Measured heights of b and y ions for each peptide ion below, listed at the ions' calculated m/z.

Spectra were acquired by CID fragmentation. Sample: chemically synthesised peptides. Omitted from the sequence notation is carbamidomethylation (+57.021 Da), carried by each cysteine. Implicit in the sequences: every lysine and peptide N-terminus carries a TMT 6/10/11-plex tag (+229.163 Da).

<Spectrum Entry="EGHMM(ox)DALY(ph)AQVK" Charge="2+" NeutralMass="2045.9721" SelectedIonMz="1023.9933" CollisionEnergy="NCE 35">
<mass>359.21 376.28 416.23 473.70 475.34 509.22 551.30 553.29 603.40 674.44 684.33 687.28 722.80 747.85 786.82 816.38 831.37 836.36 844.89 917.47 946.40 1030.55 1101.59 1130.52 1216.62 1363.65 1373.55 1444.58 1494.69 1572.64 1631.75 1671.71 1688.77</mass>
<RelativeIntensity>0.100 0.360 0.070 0.020 0.140 0.020 0.020 0.130 0.110 0.580 0.170 0.030 0.030 0.030 0.060 0.040 0.070 0.100 0.120 0.230 1.000 0.060 1.000 0.120 0.120 0.060 0.050 0.040 0.060 0.070 0.020 0.170 0.060</RelativeIntensity>
<annotation>"b1" "y1" "b2" "b6++" "y2" "b7++" "y7++" "b3" "y3" "y4" "b4" "b9++" "b10++" "y10++" "b11++" "y11++" "b5" "b12++" "y12++" "y5" "b6" "y6" "y7" "b8" "y8" "y9" "b9" "b10" "y10" "b11" "y11" "b12" "y12"</annotation>
</Spectrum>

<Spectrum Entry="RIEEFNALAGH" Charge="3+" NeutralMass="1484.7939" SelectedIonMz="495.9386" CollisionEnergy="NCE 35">
<mass>156.08 213.10 284.14 314.70 365.19 379.22 397.22 429.71 452.76 468.26 509.78 545.30 582.30 601.84 628.40 637.36 665.87 729.37 757.44 1089.59</mass>
<RelativeIntensity>0.080 0.060 0.040 0.030 0.020 0.130 0.030 0.020 0.040 0.040 0.070 0.300 0.010 0.420 0.030 0.490 1.000 0.020 0.010 0.020</RelativeIntensity>
<annotation>"y1" "y2" "y3" "b3++" "y7++" "b4++" "y4" "y8++" "b5++" "y5" "b6++" "b7++" "y6" "b8++" "b3" "b9++" "b10++" "y7" "b4" "b7"</annotation>
</Spectrum>

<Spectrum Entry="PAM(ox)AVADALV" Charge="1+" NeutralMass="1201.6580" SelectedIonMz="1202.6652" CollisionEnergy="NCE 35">
<mass>398.26 545.30 616.33 715.40 786.44 901.47 972.50 1085.59</mass>
<RelativeIntensity>0.050 0.060 0.100 0.240 0.140 0.860 0.580 1.000</RelativeIntensity>
<annotation>"b2" "b3" "b4" "b5" "b6" "b7" "b8" "b9"</annotation>
</Spectrum>

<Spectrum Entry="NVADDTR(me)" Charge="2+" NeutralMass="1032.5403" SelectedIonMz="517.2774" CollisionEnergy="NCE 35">
<mass>189.13 290.18 344.21 405.21 443.28 591.27 629.35 690.34 744.37 845.42</mass>
<RelativeIntensity>0.040 0.780 0.010 0.070 0.040 0.010 0.100 0.010 1.000 0.020</RelativeIntensity>
<annotation>"y1" "y2" "b1" "y3" "b2" "y5" "b4" "y6" "b5" "b6"</annotation>
</Spectrum>

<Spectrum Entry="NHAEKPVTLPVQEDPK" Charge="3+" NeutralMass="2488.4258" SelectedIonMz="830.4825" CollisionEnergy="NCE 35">
<mass>344.21 359.20 376.28 472.77 473.33 481.27 519.81 521.29 552.31 568.33 577.83 588.36 617.87 628.36 668.39 681.35 717.40 724.93 726.42 773.46 845.46 887.02 905.05 944.53 951.55 1005.09 1009.06 1038.61 1041.58 1073.62 1154.66 1234.73 1255.71 1448.86 1451.83</mass>
<RelativeIntensity>0.020 0.010 0.050 0.040 0.630 0.020 0.060 0.020 0.020 0.010 0.020 0.030 0.110 0.010 0.160 0.050 0.050 0.430 0.050 0.040 0.030 0.040 0.050 0.010 0.060 0.020 1.000 0.030 0.200 0.030 0.020 0.020 0.030 0.040 0.020</RelativeIntensity>
<annotation>"b1" "y4++" "y1" "y6++" "y2" "b2" "b5++" "y7++" "b3" "b6++" "y8++" "y3" "b7++" "y9++" "b8++" "b4" "y4" "b9++" "y11++" "b10++" "y5" "b12++" "y12++" "y6" "b13++" "y14++" "b14++" "b5" "y7" "y15++" "y8" "b7" "y9" "b9" "y11"</annotation>
</Spectrum>

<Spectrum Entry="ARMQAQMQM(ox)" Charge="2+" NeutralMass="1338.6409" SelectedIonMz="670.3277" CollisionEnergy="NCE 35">
<mass>458.26 523.78 587.80 588.35 624.25 716.41 787.44 915.50 1046.54 1174.60</mass>
<RelativeIntensity>0.069 0.172 1.000 0.483 0.069 0.069 0.034 0.103 0.103 0.103</RelativeIntensity>
<annotation>"b6++" "b7++" "b8++" "b3" "y5" "b4" "b5" "b6" "b7" "b8"</annotation>
</Spectrum>

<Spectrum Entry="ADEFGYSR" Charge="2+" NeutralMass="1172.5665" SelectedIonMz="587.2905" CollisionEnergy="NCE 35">
<mass>175.12 262.15 301.21 416.23 425.21 482.24 545.28 629.30 692.35 749.37 758.35 873.37 912.43 999.46</mass>
<RelativeIntensity>0.110 0.030 0.110 1.000 0.030 0.080 0.550 0.650 0.170 0.450 0.850 0.170 0.440 0.380</RelativeIntensity>
<annotation>"y1" "y2" "b1" "b2" "y3" "y4" "b3" "y5" "b4" "b5" "y6" "y7" "b6" "b7"</annotation>
</Spectrum>

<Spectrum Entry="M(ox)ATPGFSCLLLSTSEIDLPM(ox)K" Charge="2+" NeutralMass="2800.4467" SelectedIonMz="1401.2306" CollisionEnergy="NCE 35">
<mass>549.29 620.36 733.45 848.47 850.43 937.47 961.56 1090.60 1097.50 1127.09 1177.63 1210.58 1278.68 1323.66 1365.71 1436.75 1478.80 1523.78 1591.88 1624.83 1704.97 1840.90 1865.00 1952.03 1953.99</mass>
<RelativeIntensity>0.294 0.882 1.000 0.294 0.118 0.059 0.177 0.059 0.059 0.059 0.235 0.177 0.294 0.471 0.706 0.588 0.353 0.177 0.177 0.059 0.059 0.177 0.059 0.118 0.235</RelativeIntensity>
<annotation>"b3" "y3" "y4" "y5" "b6" "b7" "y6" "y7" "b8" "y18++" "y8" "b9" "y9" "b10" "y10" "b11" "y11" "b12" "y12" "b13" "y13" "b15" "y14" "y15" "b16"</annotation>
</Spectrum>

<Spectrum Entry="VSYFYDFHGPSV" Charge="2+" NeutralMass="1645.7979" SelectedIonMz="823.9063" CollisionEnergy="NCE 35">
<mass>302.17 329.24 359.19 416.27 496.25 579.33 643.32 644.81 659.79 673.32 721.85 726.40 758.35 765.37 889.47 921.41 1004.49 1068.48 1151.56 1231.54 1288.62 1318.57 1345.64</mass>
<RelativeIntensity>0.040 0.030 0.080 0.020 0.120 0.050 0.320 0.340 0.040 0.640 0.080 0.120 0.040 0.190 0.080 0.030 1.000 0.020 0.580 0.010 0.290 0.060 0.110</RelativeIntensity>
<annotation>"y3" "b1" "y4" "b2" "y5" "b3" "y6" "b8++" "y11++" "b9++" "b10++" "b4" "y7" "b11++" "b5" "y8" "b6" "y9" "b7" "y10" "b8" "y11" "b9"</annotation>
</Spectrum>

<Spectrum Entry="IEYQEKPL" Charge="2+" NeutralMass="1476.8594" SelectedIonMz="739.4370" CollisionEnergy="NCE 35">
<mass>229.15 343.25 472.30 568.31 586.41 625.36 635.36 673.89 715.46 763.42 843.51 892.46 1006.58 1135.62 1249.72</mass>
<RelativeIntensity>0.020 0.110 0.210 0.040 0.140 1.000 0.100 0.110 0.080 0.110 0.080 0.290 0.200 0.190 0.060</RelativeIntensity>
<annotation>"y2" "b1" "b2" "y7++" "y3" "b6++" "b3" "b7++" "y4" "b4" "y5" "b5" "y6" "y7" "b6"</annotation>
</Spectrum>

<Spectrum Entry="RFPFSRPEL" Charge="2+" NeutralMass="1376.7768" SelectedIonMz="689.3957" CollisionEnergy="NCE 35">
<mass>301.17 358.20 386.27 423.23 432.75 496.76 510.80 514.30 533.34 559.33 601.33 623.85 630.39 777.46 845.45 864.49 992.52 1020.59</mass>
<RelativeIntensity>0.017 0.052 0.155 0.017 0.017 0.017 0.431 0.034 0.069 0.103 0.155 1.000 0.034 0.017 0.190 0.017 0.276 0.034</RelativeIntensity>
<annotation>"y5++" "y3" "b1" "y7++" "b5++" "y8++" "b6++" "y4" "b2" "b7++" "y5" "b8++" "b3" "b4" "y7" "b5" "y8" "b6"</annotation>
</Spectrum>

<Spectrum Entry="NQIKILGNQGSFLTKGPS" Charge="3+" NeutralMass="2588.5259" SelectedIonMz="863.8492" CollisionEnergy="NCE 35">
<mass>344.21 416.26 472.27 528.35 561.82 584.89 585.36 613.41 617.38 625.85 670.43 682.87 711.38 718.43 734.46 762.97 767.92 806.48 824.47 831.51 880.02 936.56 942.61 978.58 987.08 1003.10 1055.70 1059.64 1065.61 1122.64 1123.67 1165.71 1168.78 1194.22 1225.80 1242.75 1250.69 1339.85 1364.74 1421.76 1467.90 1534.84 1647.93</mass>
<RelativeIntensity>0.104 0.021 0.896 0.646 0.021 0.604 0.500 0.313 0.333 0.062 0.709 0.062 0.042 0.688 1.000 0.833 0.333 0.709 0.104 0.709 0.542 0.771 0.146 0.437 0.229 0.271 0.188 0.188 0.250 0.563 0.396 0.062 0.167 0.062 0.083 0.021 0.125 0.083 0.104 0.313 0.042 0.125 0.021</RelativeIntensity>
<annotation>"b1" "y6++" "b2" "b5++" "y9++" "b6++" "b3" "b7++" "y4" "y10++" "b8++" "y11++" "y12++" "y5" "b9++" "b10++" "y13++" "b11++" "y14++" "y6" "b12++" "b13++" "b4" "y7" "b14++" "y15++" "b5" "y16++" "y8" "y9" "y17++" "b15++" "b6" "b16++" "b7" "b17++" "y10" "b8" "y11" "y12" "b9" "y13" "y14"</annotation>
</Spectrum>